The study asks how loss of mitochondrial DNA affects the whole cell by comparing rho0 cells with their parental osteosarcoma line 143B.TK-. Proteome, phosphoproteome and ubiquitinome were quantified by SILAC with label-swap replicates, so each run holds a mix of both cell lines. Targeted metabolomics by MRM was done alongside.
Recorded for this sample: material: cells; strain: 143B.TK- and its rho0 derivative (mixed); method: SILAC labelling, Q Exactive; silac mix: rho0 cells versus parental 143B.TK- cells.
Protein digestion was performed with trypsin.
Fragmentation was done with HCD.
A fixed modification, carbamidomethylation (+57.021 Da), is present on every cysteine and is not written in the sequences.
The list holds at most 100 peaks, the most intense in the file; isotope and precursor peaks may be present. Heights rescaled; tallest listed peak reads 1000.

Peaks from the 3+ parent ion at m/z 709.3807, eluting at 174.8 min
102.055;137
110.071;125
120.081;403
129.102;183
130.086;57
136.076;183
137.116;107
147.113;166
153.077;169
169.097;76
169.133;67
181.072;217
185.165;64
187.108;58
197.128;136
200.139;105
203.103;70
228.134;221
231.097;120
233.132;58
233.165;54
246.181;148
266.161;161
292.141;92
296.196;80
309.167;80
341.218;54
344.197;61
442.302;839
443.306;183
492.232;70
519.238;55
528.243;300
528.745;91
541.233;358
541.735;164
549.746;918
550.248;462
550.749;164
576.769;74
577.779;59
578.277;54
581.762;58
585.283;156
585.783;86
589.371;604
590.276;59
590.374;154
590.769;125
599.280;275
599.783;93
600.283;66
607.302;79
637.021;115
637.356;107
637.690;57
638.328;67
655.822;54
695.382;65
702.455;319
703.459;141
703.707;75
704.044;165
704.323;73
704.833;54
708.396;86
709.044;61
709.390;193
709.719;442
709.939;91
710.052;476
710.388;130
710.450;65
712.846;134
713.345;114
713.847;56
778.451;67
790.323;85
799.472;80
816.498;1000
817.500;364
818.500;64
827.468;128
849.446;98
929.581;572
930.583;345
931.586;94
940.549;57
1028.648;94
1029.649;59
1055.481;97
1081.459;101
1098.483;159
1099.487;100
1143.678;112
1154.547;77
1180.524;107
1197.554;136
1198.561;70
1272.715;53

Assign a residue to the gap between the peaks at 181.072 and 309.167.
The match is lysine (K): gap 128.095, residue mass 128.095.

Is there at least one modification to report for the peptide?
Yes, specifically carbamylation on the N-terminus.

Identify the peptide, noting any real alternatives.
(+43.01)-HKPAFTEEDVLNIFPVVK - secure

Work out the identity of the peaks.
102.06 E immonium, 110.07 H immonium, 120.08 F immonium, 129.10 y1-H2O+, 130.09 y1-NH3+, 147.11 y1+, 153.08 a1+, 169.10 internal PA, 169.13 internal PV-CO, 181.07 b1+, 197.13 internal PV, 200.14 internal LN-CO, 203.10 internal TE-CO, 228.13 internal LN, 231.10 internal TE, 246.18 y2+, 292.14 b2-NH3+, 296.20 internal PVV, 309.17 b2+, 341.22 internal LNI, 344.20 internal FPV, 442.30 y4+, 443.31 y4+ 13C, 492.23 b8++, 541.23 b9-NH3++, 541.74 b9-NH3++ 13C, 549.75 b9++, 550.25 b9++ 13C, 550.75 b9++ 13C2, 589.37 y5+, 590.28 b10-H2O++, 590.37 y5+ 13C, 590.77 b10-NH3++, 599.28 b10++, 599.78 b10++ 13C, 600.28 b10++ 13C2, 607.30 b5-NH3+, 655.82 b11++, 702.46 y6+, 703.46 y6+ 13C, 703.71 parent-NH3+++, 704.04 parent-NH3+++ 13C, 712.85 b12++, 713.35 b12++ 13C, 713.85 b12++ 13C2, 799.47 y7-NH3+, 816.50 y7+, 817.50 y7+ 13C, 818.50 y7+ 13C2, 929.58 y8+, 930.58 y8+ 13C, 931.59 y8+ 13C2, 1028.65 y9+, 1029.65 y9+ 13C, 1081.46 b9-NH3+, 1098.48 b9+, 1099.49 b9+ 13C, 1143.68 y10+, 1180.52 b10-NH3+, 1197.55 b10+, 1198.56 b10+ 13C, 1272.72 y11+